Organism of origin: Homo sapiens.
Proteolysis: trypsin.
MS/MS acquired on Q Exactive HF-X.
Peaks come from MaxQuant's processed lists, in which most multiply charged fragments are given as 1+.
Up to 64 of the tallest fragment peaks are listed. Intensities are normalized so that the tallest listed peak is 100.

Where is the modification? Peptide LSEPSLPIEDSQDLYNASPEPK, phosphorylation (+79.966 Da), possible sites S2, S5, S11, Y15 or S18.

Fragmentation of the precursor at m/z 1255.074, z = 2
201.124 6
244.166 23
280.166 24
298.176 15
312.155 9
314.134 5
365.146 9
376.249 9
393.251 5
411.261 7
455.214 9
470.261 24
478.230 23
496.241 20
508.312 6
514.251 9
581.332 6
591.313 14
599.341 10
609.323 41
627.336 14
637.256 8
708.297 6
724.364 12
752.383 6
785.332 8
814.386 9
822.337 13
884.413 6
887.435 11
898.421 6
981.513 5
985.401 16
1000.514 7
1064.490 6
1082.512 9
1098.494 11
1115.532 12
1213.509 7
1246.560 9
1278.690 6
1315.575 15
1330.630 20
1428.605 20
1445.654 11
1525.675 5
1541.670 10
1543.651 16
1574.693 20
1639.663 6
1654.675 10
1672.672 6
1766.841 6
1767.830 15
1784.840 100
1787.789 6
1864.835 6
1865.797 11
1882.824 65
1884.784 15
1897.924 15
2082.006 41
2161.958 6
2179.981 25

The modified residue is S18: LSEPSLPIEDSQDLYNAS[Phospho]PEPK. There is a fit between y5 at 637.256, y6 at 708.297 and y7 at 822.337 and S18, and none between y5 at 637.256, y6 at 708.297 and y7 at 822.337 and Y15. On the basis of y7 at 822.337, y8 at 985.401 and y9 at 1098.494, the site that fits is S18, not S11. It is S18, and not S5, that fits y8 at 985.401, y12 at 1428.605 and y16 at 1882.824.

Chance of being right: 99%
Peak identities: 201.124 b2 | 244.166 y2 | 280.166 int(PSL-H2O) | 298.176 int(PSL) | 312.155 b3-H2O | 314.134 int(SEP) | 411.261 int(SLPI) | 455.214 int(PIED) | 470.261 y4 | 496.241 b5-H2O | 508.312 int(PSLPI) | 514.251 b5 | 599.341 a6 | 609.323 b6-H2O | 627.336 b6 | 637.256 y5 | 708.297 y6 | 724.364 y7-H3PO4 | 822.337 y7 | 887.435 y8-H3PO4 | 985.401 y8 | 1000.514 y9-H3PO4 | 1098.494 y9 | 1115.532 y10-H3PO4 | 1213.509 y10 | 1246.560 parent-NH3++ | 1330.630 y12-H3PO4 | 1428.605 y12 | 1445.654 y13-H3PO4 | 1543.651 y13 | 1574.693 y14-H3PO4 | 1654.675 y14-H2O | 1672.672 y14 | 1784.840 b16-NH3 | 1865.797 y16-NH3 | 1882.824 y16 | 1897.924 y17-H3PO4 | 2082.006 y19-H3PO4 | 2161.958 y19-H2O | 2179.981 y19